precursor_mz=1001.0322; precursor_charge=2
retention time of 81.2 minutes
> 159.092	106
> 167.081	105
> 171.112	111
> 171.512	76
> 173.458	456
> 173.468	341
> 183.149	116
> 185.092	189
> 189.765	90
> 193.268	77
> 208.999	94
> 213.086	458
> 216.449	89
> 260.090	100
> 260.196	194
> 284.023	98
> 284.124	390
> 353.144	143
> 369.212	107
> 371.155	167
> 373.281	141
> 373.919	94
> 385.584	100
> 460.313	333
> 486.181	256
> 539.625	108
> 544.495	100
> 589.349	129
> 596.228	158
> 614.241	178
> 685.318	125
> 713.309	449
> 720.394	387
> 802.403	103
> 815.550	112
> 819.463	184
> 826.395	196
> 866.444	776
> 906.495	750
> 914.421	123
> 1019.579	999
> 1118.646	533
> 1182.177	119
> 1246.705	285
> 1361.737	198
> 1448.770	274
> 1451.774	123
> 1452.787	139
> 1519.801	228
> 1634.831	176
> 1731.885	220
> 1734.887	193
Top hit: LGVPDASDQVISVMESLIK
Confidence: almost certain, 99%
Elemental formula: C87H149N21O30S | Theoretical neutral mass: 2000.0500 Da | Error: -0.1 ppm | Matched intensity: 64% | Cleavages seen: 16 of 18 | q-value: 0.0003 | Neutral mass: 2000.050 Da | Stretches of unproven order: L1-G2, I18-K19
Peak assignments:
- y2, 260.196
- y3, 373.281
- y4, 460.313
- y5, 589.349
- y6, 720.394
- y7, 819.463
- y8, 906.495
- y9, 1019.579
- y10, 1118.646
- y11, 1246.705
- y12, 1361.737
- y13, 1448.770
- y14, 1519.801
- y15, 1634.831
- y16, 1731.885
- y16++, 866.444
- b2, 171.112
- internal PD-CO, 185.092
- internal PD, 213.086
- internal PDA, 284.124
- internal PDAS, 371.155
- internal PDASD, 486.181
- internal PDASDQ, 614.241

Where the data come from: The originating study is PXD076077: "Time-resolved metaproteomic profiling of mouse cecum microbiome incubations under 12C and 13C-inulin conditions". Cecal microbial cells incubated anaerobically at 37 °C in 10-fold diluted Gifu medium with 4 g/l inulin or U-13C-inulin; proteins trypsin-digested; label-free DDA LC-MS/MS on Orbitrap Fusion. The peptides result from digestion with trypsin. For these measurements the instrument was Orbitrap Fusion and fragmentation was done by HCD.